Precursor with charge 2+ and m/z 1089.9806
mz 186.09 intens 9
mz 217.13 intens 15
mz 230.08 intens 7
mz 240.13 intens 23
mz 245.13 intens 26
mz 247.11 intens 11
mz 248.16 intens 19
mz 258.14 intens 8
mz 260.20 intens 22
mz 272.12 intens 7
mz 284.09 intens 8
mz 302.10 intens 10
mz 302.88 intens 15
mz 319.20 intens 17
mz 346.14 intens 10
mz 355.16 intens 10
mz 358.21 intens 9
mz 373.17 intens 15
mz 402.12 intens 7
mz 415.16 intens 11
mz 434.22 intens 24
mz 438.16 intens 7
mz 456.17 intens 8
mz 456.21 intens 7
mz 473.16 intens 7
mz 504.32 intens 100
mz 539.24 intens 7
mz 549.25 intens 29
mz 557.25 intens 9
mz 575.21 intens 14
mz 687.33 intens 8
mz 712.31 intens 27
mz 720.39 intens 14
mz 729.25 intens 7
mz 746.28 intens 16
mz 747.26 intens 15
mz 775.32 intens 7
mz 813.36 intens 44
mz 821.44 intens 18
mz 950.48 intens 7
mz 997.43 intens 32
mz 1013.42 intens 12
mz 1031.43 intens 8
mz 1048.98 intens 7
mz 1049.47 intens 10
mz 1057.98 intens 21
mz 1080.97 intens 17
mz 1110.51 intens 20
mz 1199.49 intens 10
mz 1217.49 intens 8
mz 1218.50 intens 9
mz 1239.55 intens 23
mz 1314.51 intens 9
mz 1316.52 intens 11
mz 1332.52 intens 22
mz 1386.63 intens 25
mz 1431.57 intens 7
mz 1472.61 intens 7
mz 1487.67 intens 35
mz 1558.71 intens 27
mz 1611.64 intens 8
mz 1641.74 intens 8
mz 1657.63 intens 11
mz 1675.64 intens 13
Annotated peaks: internal PF-CO 217.13, b2-H2O 240.13, internal PF 245.13, b2 258.14, y2 260.20, b3-H2O 355.16, internal PFI 358.21, b3 373.17, b4-H2O 456.21, y4 504.32, b5-CH4SO 557.25, y6 720.39, b7-H2O 775.32, y7 821.44, y8 950.48, parent-CH4SO 2+ 1057.98, parent-H2O 2+ 1080.97, y9 1110.51, y10 1239.55, y11 1386.63, y12 1487.67, y13 1558.71, b14-CH4SO 1611.64, y14-CH4SO 1641.74, b14-H2O 1657.63, b14 1675.64
Peptide: EKDTM[Oxidation]ATFEC[Carbamidomethyl]ETSEPFIK (confidence 0.99)
Modified residues: oxidation on M5 and carbamidomethylation on C10 | Chemical formula: C93H143N21O35S2 | Theoretical neutral mass: 2177.9497 Da | Precursor mass error: -1.4 ppm | Share of listed intensity explained: 50% | Cleavages seen: 12 of 17 | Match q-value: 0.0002 | Source protein: Titin (Ttn, A2ASS6) | Position in protein: 2193-2210 | Protein's organism: Mus musculus | Neutral mass: 2177.947 Da

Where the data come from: This one is from Mus musculus. Experimental condition: genotype: wild type; treatment: anti-MCCA antibody pull-down. Cleavage enzyme: trypsin. Acquired on Q Exactive with HCD.